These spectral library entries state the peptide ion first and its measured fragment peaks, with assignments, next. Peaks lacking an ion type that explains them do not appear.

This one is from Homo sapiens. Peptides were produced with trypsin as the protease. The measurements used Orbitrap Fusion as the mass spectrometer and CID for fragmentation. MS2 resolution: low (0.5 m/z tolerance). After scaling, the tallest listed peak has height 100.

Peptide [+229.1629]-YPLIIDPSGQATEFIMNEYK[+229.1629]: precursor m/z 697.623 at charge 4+
Masse 376.3 Int. 75 y1,
Masse 377.2 Int. 27 y1 M+1,
Masse 391.8 Int. 15 y4++,
Masse 539.4 Int. 93 y2,
Masse 540.4 Int. 19 y2 M+1,
Masse 587.5 Int. 19 y7++,
Masse 603.2 Int. 36 b3,
Masse 668.3 Int. 22 y3,
Masse 716.4 Int. 98 b4,
Masse 717.5 Int. 43 b4 M+1,
Masse 765.4 Int. 17 y4-NH3,
Masse 782.3 Int. 22 y4,
Masse 801.8 Int. 16 y11++,
Masse 811.4 Int. 14 b5-H2O,
Masse 829.4 Int. 39 b5,
Masse 830.2 Int. 22 b5 M+1,
Masse 881.6 Int. 14 b14++,
Masse 922.3 Int. 53 y14++,
Masse 938.3 Int. 33 b15++,
Masse 944.7 Int. 100 b6,
Masse 945.5 Int. 30 b6 M+1,
Masse 980.3 Int. 54 y15++
Probability correct: 0.99

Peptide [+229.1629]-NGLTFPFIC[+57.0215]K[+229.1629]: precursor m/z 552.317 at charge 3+
Masse 268.6 Int. 10 y2++,
Masse 325.3 Int. 19 y3++,
Masse 372.7 Int. 12 b5-H2O++,
Masse 376.2 Int. 22 y1,
Masse 377.2 Int. 5 y1 M+1,
Masse 381.7 Int. 3 b5++,
Masse 430.3 Int. 30 b6++,
Masse 447.3 Int. 73 y5++,
Masse 503.7 Int. 21 b7++,
Masse 514.4 Int. 3 b3,
Masse 520.8 Int. 9 y6++,
Masse 536.3 Int. 100 y2,
Masse 537.4 Int. 15 y2 M+1,
Masse 560.4 Int. 49 b8++,
Masse 571.3 Int. 2 y7++,
Masse 597.3 Int. 5 b4-H2O,
Masse 615.3 Int. 7 b4,
Masse 616.5 Int. 3 b4 M+1,
Masse 640.3 Int. 17 b9++,
Masse 649.4 Int. 15 y3,
Masse 650.3 Int. 4 y3 M+1,
Masse 762.6 Int. 76 b5,
Masse 796.4 Int. 4 y4,
Masse 893.4 Int. 7 y5,
Masse 1006.6 Int. 22 b7,
Masse 1007.5 Int. 9 b7 M+1,
Masse 1119.7 Int. 3 b8
Probability correct: 0.99

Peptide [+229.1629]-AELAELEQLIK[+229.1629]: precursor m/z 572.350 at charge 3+
Masse 376.2 Int. 32 y1,
Masse 377.2 Int. 3 y1 M+1,
Masse 489.4 Int. 39 y2,
Masse 490.3 Int. 6 y2 M+1,
Masse 493.4 Int. 20 b7++,
Masse 557.3 Int. 14 b8++,
Masse 584.3 Int. 3 y3-H2O,
Masse 585.4 Int. 3 y3-NH3,
Masse 602.3 Int. 8 y3,
Masse 603.5 Int. 1 y3 M+1,
Masse 614.0 Int. 100 b9++,
Masse 670.6 Int. 68 b10++,
Masse 715.3 Int. 2 a5,
Masse 743.3 Int. 2 b5,
Masse 744.3 Int. 1 b5 M+1,
Masse 985.4 Int. 2 b7
Probability correct: 0.99